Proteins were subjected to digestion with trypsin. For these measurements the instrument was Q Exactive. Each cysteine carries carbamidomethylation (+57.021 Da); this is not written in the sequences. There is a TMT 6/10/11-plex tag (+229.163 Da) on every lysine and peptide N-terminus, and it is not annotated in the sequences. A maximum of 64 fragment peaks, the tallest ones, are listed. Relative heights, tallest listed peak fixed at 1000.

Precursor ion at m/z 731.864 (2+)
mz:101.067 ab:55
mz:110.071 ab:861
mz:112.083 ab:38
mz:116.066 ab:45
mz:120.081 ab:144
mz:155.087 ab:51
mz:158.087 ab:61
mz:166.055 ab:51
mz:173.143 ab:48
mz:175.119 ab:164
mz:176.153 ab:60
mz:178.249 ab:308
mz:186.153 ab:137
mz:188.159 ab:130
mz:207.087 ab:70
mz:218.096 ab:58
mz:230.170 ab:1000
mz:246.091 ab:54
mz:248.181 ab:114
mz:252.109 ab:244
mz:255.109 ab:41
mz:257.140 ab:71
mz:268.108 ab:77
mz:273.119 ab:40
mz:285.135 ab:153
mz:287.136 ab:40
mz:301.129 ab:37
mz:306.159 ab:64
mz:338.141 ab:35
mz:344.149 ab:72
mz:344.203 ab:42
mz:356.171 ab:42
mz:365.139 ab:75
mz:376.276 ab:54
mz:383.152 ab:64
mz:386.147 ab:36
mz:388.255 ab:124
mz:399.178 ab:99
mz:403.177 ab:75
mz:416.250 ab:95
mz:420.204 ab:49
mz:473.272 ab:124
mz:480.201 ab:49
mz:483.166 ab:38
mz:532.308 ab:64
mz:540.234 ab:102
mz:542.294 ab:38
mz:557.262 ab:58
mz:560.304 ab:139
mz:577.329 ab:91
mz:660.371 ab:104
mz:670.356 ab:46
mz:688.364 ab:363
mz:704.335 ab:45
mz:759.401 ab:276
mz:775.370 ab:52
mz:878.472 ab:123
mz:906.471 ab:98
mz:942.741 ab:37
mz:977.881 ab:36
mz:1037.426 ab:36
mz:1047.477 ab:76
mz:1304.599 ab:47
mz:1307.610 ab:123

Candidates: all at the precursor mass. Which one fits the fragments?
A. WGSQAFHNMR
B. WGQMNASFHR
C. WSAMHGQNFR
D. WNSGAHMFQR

Option A.

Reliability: high, 99%
Annotated peaks:
175.12: y1
306.16: y2
420.20: y3
557.26: y4
704.34: y5
775.37: y6
1047.48: y9
416.25: b1
473.27: b2
560.30: b3
688.36: b4
759.40: b5
906.47: b6
403.18: y3-NH3
540.23: y4-NH3
542.29: b3-H2O
670.36: b4-H2O
388.26: a1
532.31: a3
660.37: a4
878.47: a6
218.10: int(NM-CO)
246.09: int(NM)
252.11: int(HN)
255.11: int(GSQ-H2O)
257.14: int(FH-CO)
273.12: int(GSQ)
285.14: int(FH)
287.14: int(SQA)
356.17: int(AFH)
383.15: int(HNM)
399.18: int(FHN)
110.07: immonium H
120.08: immonium F
230.17: intact tag